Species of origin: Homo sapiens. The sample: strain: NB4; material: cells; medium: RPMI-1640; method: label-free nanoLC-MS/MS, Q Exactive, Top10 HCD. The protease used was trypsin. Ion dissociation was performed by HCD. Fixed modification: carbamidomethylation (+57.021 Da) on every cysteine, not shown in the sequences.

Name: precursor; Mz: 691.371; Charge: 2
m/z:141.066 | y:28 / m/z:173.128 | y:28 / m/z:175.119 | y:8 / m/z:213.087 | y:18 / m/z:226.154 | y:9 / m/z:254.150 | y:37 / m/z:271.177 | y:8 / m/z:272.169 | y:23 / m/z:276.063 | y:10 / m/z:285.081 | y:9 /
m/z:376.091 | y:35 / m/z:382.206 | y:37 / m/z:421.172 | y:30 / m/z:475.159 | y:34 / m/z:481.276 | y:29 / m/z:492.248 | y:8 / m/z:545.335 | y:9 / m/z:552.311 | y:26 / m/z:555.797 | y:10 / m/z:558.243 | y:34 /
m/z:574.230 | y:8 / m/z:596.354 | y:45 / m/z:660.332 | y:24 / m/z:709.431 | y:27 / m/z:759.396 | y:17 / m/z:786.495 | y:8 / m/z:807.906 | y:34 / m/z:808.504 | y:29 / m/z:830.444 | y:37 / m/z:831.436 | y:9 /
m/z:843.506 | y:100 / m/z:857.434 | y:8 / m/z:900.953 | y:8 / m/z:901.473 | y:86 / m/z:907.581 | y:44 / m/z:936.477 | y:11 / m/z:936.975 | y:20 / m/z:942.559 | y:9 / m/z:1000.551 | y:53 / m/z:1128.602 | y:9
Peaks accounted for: 141.066: b1, 175.119: y1, 226.154: a2, 254.150: b2, 272.169: y2, 382.206: b3, 481.276: b4, 552.311: b5, 555.797: y11-H2O++, 660.332: y6, 759.396: y7, 830.444: y8, 901.473: y9, 1000.551: y10, 1128.602: y11
Peptide call: (carb)-PLQVAAVDSSVPR (90%)
Matched intensity: 43%; Protein match: Myeloid differentiation primary response protein MyD88 (MYD88, Q99836); Species: Homo sapiens; Neutral mass: 1380.727 Da; Residues whose order the peaks leave open: D8-V11